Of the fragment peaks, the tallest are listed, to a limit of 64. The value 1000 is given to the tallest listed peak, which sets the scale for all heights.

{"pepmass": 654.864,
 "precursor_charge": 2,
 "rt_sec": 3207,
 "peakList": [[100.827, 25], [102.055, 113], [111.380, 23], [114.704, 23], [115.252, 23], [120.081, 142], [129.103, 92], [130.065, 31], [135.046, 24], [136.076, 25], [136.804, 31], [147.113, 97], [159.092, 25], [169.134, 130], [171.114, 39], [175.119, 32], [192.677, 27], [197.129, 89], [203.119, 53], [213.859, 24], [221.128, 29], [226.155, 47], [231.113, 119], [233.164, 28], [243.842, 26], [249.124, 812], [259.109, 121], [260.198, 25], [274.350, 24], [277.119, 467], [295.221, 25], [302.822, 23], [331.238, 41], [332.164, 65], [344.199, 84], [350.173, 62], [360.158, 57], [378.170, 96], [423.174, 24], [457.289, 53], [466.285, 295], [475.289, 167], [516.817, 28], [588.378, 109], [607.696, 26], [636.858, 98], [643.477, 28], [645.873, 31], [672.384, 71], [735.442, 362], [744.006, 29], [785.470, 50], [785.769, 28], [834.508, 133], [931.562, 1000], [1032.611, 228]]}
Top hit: [Acetyl]-SFTPVFLGSALK
Estimated probability: 99%
Other possibilities: -
PTMs: acetylation on the N-terminus
Chemical formula: C63H97N13O17
Intensity explained: 80%
Backbone bonds with an ion: 9 of 11
Protein match: Elongation factor G, mitochondrial (GFM1, Q96RP9)
Ions assigned: y1 147.11, y2 260.20, y3 331.24, y5 475.29, y6 588.38, y7 735.44, y8 834.51, y9 931.56, y9 2+ 466.29, y10 1032.61, b2 277.12, b3 378.17, y1-H2O 129.10, b2-H2O 259.11, b3-H2O 360.16, a1 102.06, a2 249.12, a3 350.17, internal PV-CO 169.13, internal LG 171.11, internal PV 197.13, internal PVF 344.20, imm F 120.08

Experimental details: Material from Homo sapiens was analysed. Protease used: trypsin. The spectra were recorded with HCD fragmentation.